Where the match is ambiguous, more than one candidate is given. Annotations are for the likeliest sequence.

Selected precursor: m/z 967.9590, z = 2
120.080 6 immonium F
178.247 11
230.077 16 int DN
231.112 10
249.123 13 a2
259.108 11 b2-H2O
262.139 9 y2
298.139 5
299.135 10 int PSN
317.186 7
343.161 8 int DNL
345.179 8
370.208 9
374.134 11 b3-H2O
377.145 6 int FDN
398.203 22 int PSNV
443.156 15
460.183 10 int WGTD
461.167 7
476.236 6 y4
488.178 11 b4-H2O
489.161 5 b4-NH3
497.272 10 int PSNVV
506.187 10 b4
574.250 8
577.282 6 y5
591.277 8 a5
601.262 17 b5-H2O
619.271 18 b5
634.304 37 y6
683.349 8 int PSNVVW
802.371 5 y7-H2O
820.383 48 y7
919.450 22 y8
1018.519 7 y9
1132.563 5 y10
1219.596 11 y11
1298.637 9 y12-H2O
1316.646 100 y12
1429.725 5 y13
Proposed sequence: EFDNLPSNVVWGTDVDK
Posterior probability: 99%
Modified residues: none; Chemical formula: C86H127N21O30; Error: -1.2 ppm; Intensity explained: 86%; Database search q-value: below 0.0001; Residues whose order the peaks leave open: E1-N4, D14-V15, D16-K17

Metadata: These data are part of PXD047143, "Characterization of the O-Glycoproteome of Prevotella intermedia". The material is from Prevotella intermedia ATCC 25611 = DSM 20706. Sample conditions: strain: ATCC 25611. Proteins were cut into peptides with trypsin. Measured on Orbitrap Fusion Lumos.